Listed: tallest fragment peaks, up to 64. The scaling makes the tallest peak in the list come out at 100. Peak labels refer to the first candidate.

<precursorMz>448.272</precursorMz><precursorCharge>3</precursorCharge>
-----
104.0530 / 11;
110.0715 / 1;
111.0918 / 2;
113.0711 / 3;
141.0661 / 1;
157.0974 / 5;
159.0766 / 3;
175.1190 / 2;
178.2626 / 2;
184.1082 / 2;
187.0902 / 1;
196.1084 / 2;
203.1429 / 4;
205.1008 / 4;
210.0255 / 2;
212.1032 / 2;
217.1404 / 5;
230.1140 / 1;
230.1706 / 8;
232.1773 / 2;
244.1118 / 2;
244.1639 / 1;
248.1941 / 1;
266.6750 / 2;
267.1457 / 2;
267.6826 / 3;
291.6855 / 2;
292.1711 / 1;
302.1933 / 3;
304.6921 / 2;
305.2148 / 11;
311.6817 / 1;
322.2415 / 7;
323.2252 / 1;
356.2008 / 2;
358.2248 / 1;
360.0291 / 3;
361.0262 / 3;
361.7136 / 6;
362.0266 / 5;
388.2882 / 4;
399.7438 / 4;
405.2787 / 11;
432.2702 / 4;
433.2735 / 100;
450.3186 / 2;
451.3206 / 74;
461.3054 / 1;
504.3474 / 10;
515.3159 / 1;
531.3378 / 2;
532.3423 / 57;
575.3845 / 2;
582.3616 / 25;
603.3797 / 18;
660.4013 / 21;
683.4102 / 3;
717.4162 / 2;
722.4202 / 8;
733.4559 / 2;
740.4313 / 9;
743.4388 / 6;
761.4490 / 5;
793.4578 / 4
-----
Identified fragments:
ion	m/z
y1 +K[TMTpro]	451.3206
y2 +M	582.3616
y2^2+	291.6855
y3 +T	683.4102
y4 +G	740.4313
b1 +[TMTpro]-Q	433.2735
b2 +V	532.3423
b3 +A	603.3797
b4 +G	660.4013
b5 +T	761.4490
y4-H2O	722.4202
y4-H2O^2+	361.7136
y5-H2O	793.4578
b2-NH3	515.3159
b5-H2O	743.4388
a1	405.2787
a2	504.3474
a3	575.3845
a5	733.4559
int. GT-H2O	141.0661
int. GT	159.0766
int. AGT-H2O	212.1032
int. AGT	230.1140
imm. M	104.0530
whole tag	305.2148
Candidates:
1. [TMTpro]-QVAGTMK[TMTpro]	99%
Modified residues: a TMTpro tag on the N-terminus and a TMTpro tag on K7; Intensity explained: 79%; Bond coverage: 6 of 6; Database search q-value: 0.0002; Source protein: ATP synthase F(1) complex subunit alpha, mitochondrial (Atp5f1a, Q03265); Organism: Mus musculus; Neutral mass: 1341.794 Da

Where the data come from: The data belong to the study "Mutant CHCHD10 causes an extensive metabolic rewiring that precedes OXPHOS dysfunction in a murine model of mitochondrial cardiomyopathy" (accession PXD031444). This sample is of Mus musculus origin. The sample: material: heart. Enzyme: trypsin. Tandem mass spectra were obtained on Orbitrap Fusion Lumos by means of HCD fragmentation.